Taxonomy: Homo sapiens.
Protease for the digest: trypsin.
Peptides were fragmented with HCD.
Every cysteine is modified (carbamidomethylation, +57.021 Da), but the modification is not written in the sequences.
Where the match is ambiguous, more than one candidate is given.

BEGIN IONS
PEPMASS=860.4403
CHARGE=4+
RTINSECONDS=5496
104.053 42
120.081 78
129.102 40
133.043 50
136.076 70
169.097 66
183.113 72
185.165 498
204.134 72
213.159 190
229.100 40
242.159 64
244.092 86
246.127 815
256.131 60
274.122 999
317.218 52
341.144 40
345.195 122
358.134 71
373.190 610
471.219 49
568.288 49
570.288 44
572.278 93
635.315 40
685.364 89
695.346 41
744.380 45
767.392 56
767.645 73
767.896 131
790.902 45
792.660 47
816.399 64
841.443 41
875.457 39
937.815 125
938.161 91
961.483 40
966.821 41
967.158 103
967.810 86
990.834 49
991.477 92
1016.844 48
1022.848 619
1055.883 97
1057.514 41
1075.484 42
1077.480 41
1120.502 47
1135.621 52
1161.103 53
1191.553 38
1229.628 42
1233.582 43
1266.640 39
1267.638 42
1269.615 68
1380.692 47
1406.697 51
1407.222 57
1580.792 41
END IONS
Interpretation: CLVPASPEQHVEVDKAVAQNMDSVFKELLGK (prob. 90%)
Mods: only the fixed ones | Calculated monoisotopic mass: 3437.7323 Da | Share of listed intensity explained: 70% | Backbone bonds with an ion: 9 of 30 | Protein match: Rho GTPase-activating protein 4 (ARHGAP4, P98171) | Protein positions: 855-885
Annotation:
ion	m/z
y2 +GK	204.134
y3 +L	317.218
y10	1135.621
y12 +NM	1380.692
y16 2+	875.457
y25 3+	937.815
y26 3+ +S	966.821
y28 3+ +PA	1022.848
y28 4+	767.392
y29 3+ +V	1055.883
b2 +CL	274.122
b3 +V	373.190
y1-H2O	129.102
a1	133.043
a2	246.127
a3	345.195
int(PA)	169.097
int(LV-CO)	185.165
int(LV)	213.159
int(PAS)	256.131
imm(M)	104.053
imm(F)	120.081
y28 4+ 13C	767.645
y28 4+ 13C2	767.896
y26 3+ 13C	967.158